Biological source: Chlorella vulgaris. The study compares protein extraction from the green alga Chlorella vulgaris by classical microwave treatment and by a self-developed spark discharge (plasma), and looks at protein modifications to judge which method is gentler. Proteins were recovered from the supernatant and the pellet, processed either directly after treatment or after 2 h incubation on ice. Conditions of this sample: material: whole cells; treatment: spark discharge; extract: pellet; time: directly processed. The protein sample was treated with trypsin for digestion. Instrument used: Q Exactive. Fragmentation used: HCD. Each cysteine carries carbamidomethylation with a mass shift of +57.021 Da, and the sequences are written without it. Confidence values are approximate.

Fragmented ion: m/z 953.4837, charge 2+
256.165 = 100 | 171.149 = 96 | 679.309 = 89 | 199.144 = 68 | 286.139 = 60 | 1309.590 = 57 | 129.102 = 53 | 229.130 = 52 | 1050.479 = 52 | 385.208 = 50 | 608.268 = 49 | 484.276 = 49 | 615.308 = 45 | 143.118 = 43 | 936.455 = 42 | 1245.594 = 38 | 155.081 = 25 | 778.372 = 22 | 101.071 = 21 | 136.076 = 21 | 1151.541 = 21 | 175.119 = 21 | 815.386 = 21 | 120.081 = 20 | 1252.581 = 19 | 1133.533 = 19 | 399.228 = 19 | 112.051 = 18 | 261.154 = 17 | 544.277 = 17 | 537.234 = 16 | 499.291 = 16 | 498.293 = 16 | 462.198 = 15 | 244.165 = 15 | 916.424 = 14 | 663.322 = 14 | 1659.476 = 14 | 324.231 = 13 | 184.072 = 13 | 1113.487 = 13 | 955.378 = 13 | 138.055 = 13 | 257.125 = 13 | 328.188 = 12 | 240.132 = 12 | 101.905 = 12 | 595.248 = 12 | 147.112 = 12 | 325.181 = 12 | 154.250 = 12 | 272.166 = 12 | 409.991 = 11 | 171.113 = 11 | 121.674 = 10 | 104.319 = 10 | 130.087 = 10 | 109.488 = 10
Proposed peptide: VVGIDLGTTNSAVAAM[+15.9949]EGGK
Conf.: 99%
Could also be: none close
Monoisotopic mass: 1904.9513 Da
Share of listed intensity explained: 63%
Bonds covered: 14 of 19
Source protein: Uncharacterized protein (D9Q98_000331, A0A9D4TXZ2)
Location: 48-67
Neutral mass: 1904.953 Da
Peak labels:
* 147.11 = y1
* 261.15 = y3
* 537.23 = y5
* 608.27 = y6
* 679.31 = y7
* 778.37 = y8
* 936.46 = y10
* 1050.48 = y11
* 1151.54 = y12
* 1252.58 = y13
* 1309.59 = y14
* 199.14 = b2
* 256.17 = b3
* 484.28 = b5
* 129.10 = y1-H2O
* 130.09 = y1-NH3
* 615.31 = y7-CH4SO
* 1133.53 = y12-H2O
* 171.15 = a2
* 143.12 = int. GI-CO
* 171.11 = int. GI
* 286.14 = int. GID
* 385.21 = int. VGID